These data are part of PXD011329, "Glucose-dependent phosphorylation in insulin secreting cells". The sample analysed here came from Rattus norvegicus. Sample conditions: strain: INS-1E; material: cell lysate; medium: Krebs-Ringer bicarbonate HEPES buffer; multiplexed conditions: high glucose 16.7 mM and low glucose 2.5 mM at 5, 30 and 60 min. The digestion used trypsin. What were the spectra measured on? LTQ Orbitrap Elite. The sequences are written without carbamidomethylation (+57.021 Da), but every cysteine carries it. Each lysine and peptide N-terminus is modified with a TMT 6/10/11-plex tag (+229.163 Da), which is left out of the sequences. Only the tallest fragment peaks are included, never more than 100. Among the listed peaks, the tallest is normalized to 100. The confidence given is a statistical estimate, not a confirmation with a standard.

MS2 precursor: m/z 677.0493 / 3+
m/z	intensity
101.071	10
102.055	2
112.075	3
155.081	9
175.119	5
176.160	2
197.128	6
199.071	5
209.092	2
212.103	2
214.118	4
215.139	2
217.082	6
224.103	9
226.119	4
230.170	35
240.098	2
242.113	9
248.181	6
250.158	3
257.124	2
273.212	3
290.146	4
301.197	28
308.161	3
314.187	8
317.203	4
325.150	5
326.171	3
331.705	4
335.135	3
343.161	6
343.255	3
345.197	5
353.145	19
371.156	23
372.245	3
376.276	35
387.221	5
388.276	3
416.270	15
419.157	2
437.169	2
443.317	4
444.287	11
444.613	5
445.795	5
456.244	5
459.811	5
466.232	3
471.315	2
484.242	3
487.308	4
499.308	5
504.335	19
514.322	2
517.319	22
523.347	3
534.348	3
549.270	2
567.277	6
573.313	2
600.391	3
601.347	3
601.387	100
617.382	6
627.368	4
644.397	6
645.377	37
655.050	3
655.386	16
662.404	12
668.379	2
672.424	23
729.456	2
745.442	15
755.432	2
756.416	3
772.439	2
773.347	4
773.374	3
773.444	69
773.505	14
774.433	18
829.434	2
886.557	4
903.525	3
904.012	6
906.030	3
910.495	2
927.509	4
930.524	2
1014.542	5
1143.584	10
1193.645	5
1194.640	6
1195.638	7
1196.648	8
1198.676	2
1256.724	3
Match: SVTQQPGSEITAPQK, secure, 99%
Modified residues: only the fixed ones
Elemental formula: C82[13C]8H151N21[15N]2O29
Monoisotopic mass: 2028.1257 Da
Precursor mass error: +0.2 ppm
Observed mass: 2028.126 Da
Ions assigned:
376.276 y1
504.335 y2
601.387 y3
301.197 y3++
672.424 y4
886.557 y6
317.203 b1
416.270 b2
517.319 b3
645.377 b4
927.509 b7
1014.542 b8
1143.584 b9
487.308 y2-NH3
499.308 b3-H2O
627.368 b4-H2O
755.432 b5-H2O
756.416 b5-NH3
388.276 a2
617.382 a4
155.081 internal-PG
197.128 internal-IT-H2O
199.071 internal-SE-H2O
215.139 internal-IT
217.082 internal-SE
224.103 internal-PGS-H2O
226.119 internal-QP
242.113 internal-PGS
257.124 internal-QQ
371.156 internal-PGSE
484.242 internal-PGSEI
101.071 Imm-Q
102.055 Imm-E
230.170 cleaved tag